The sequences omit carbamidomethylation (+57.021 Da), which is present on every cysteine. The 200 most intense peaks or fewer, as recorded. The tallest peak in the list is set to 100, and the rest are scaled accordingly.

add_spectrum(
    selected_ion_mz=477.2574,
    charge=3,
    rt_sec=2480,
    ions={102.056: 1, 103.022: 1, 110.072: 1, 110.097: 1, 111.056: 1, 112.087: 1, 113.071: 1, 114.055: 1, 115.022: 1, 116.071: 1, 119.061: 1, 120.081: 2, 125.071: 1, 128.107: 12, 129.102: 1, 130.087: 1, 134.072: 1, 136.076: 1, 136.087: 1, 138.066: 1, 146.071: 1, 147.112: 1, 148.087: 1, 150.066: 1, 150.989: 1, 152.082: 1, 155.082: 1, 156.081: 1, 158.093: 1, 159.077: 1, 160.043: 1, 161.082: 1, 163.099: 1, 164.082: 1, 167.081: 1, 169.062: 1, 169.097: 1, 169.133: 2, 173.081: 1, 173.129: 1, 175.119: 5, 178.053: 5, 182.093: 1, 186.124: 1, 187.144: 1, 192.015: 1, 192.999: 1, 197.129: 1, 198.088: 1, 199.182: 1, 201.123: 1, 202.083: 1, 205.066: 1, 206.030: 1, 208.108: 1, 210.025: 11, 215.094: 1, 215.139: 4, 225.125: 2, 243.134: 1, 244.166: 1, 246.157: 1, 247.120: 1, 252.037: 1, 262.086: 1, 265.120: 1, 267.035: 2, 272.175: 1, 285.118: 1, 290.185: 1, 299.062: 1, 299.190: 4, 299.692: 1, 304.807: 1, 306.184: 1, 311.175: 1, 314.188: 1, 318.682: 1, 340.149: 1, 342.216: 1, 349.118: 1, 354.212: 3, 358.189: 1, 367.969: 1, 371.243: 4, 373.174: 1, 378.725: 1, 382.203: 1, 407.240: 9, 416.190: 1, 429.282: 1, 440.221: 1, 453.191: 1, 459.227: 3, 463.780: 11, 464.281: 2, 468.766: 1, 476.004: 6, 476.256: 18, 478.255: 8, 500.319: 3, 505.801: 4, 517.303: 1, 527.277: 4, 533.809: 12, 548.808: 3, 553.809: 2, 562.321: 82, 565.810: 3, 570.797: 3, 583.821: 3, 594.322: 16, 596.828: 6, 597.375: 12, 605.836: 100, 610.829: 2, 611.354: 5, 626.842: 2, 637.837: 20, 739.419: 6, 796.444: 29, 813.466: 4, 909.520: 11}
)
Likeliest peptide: (+42.01)-LSCSALSRAGLPR - 90%
Modified residues: acetylation on the N-terminus
Chemical formula: C59H104N20O19S
Bonds covered: 6 of 12
Source protein: Uncharacterized protein (CHLRE_01g020750v5, A8HPV0)
Organism: Chlamydomonas reinhardtii
Peak annotations:
  175.12 y1+
  272.18 y2+
  378.73 y7++
  594.32 y11++
  637.84 y12++
  243.13 b2+
  459.23 b8++
  158.09 y1-NH3+
  739.42 y7-NH3+
  225.13 b2-H2O+
  570.80 b11-H2O++
  128.11 a1+
  215.14 a2+
  112.09 imm R-NH3

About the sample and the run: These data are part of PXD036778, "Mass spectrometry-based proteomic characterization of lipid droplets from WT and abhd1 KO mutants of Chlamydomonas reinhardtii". The sample analysed here came from Chlamydomonas reinhardtii. Conditions of this sample: material: isolated lipid droplets; treatment: nitrogen starvation; genotype: abhd1-1 knockout. Proteolysis: trypsin. Analysis was carried out on Q Exactive HF.